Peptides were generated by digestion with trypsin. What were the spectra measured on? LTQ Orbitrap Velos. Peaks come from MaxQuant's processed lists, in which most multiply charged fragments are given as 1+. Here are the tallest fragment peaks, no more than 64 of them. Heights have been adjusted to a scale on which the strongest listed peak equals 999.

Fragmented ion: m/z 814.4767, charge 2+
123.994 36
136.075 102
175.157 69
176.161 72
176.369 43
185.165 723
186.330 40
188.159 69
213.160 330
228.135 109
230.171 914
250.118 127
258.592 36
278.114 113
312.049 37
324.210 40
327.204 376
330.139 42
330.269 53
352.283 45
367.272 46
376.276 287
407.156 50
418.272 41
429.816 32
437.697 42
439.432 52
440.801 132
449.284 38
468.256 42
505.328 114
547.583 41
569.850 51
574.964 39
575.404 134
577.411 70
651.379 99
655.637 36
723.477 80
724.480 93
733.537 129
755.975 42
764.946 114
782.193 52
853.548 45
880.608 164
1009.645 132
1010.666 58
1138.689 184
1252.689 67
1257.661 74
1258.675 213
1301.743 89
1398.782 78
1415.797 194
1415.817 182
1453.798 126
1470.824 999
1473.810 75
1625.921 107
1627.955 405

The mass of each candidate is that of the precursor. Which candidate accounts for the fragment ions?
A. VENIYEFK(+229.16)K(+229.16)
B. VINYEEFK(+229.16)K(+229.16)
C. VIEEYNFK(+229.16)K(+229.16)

Option B, VINYEEFK(+229.16)K(+229.16). In terms of matched b and y ions, the counts are 7 for A, 14 for B and 7 for C.

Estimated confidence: 99%
Assigned peaks: 376.276 (y1), 733.537 (y2), 880.608 (y3), 1009.645 (y4), 505.328 (y4 2+), 1138.689 (y5), 569.850 (y5 2+), 1301.743 (y6), 651.379 (y6 2+), 1415.797 (y7), 764.946 (y8 2+), 213.160 (b2), 327.204 (b3), 1252.689 (b8), 1398.782 (y7-NH3), 185.165 (a2), 1627.955 (parent), 407.156 (internal NYE), 136.075 (Y immonium), 230.171 (whole tag)